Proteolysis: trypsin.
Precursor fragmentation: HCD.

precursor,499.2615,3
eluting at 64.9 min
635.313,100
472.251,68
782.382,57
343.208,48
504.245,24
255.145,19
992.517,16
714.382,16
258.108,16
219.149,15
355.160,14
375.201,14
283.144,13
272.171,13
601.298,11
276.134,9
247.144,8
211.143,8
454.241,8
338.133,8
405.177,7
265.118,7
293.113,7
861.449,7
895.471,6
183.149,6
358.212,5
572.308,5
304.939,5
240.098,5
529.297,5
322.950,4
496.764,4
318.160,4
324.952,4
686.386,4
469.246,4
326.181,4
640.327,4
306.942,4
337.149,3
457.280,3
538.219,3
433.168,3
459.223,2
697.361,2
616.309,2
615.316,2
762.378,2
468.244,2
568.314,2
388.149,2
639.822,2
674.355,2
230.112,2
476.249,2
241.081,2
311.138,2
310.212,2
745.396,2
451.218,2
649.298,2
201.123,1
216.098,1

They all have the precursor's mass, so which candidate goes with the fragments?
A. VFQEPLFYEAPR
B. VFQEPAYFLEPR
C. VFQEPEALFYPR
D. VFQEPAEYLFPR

Answer: A, VFQEPLFYEAPR. b and y ions with a match: 15 for A, 8 for B, 8 for C and 8 for D.

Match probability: 99%
Peaks accounted for: int PL-28 183.149, int PL 211.143, a2 219.149, int QE-28 230.112, int QE-18 240.098, b2 247.144, y2-17 255.145, int QE 258.108, int YE-28 265.118, y2 272.171, int FQ 276.134, int FY-28 283.144, int YE 293.113, int FY 311.138, y5^2 318.160, y3-17 326.181, int QEP-18 337.149, y3 343.208, int QEP 355.160, int PLF 358.212, b3 375.201, int FQE 405.177, y4-18 454.241, int QEPL 468.244, y4 472.251, a4 476.249, y8^2 496.764, b4 504.245, b5 601.298, y10-18^2 616.309, y5 635.313, a6 686.386, b6-17 697.361, b6 714.382, y6 782.382, b7 861.449, y7 895.471, y8 992.517